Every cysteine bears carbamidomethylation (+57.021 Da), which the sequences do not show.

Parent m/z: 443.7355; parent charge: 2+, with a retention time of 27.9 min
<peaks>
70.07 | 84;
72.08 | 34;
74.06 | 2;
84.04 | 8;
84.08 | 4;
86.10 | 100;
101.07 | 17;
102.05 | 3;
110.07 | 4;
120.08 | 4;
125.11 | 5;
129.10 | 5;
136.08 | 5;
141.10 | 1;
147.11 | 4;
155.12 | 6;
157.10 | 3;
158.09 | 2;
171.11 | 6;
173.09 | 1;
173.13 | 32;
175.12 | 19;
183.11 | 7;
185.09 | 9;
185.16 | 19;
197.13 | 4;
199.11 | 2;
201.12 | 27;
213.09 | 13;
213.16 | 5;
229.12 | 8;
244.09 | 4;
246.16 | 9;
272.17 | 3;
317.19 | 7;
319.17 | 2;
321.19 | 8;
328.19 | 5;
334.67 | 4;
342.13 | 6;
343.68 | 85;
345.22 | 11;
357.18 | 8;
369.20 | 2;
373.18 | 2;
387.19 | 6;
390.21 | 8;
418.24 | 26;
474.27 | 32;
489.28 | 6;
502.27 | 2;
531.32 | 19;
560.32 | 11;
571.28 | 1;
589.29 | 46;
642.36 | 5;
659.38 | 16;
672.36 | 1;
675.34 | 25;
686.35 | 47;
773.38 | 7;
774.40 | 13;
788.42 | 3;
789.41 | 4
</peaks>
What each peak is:
86.10	imm L/I
343.68	y6 2+
70.07	imm P
686.35	y6
589.29	y5
72.08	imm V
173.13	a2
474.27	y4
201.12	b2
175.12	y1
213.09	internal PD
345.22	y3
185.09	internal SP
246.16	y2
84.04	imm E-H2O
773.38	y7
183.11	b2-H2O
342.13	internal PDE
387.19	y7 2+
171.11	internal VA
334.67	y6-H2O 2+
102.05	imm E
157.10	internal SP-CO
158.09	y1-NH3
571.28	y5-H2O
Potential peptides: {"LSPDEVAR": "secure"}
Modified residues: none; Share of listed intensity explained: 69%; Taxon: Amycolatopsis mediterranei; Neutral mass: 885.456 Da; Order taken from the database: none
Probably co-isolated: VLDAVAGSR [z=2] - b2 213.16, y3 319.17, b3 328.19, y4 390.21, y5 489.28, y6 560.32, y7 675.34, y8 788.42

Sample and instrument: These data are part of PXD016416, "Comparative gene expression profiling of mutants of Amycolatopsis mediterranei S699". Taxonomy: Amycolatopsis mediterranei S699. The enzyme used for digestion was trypsin. Instrument used: Q Exactive.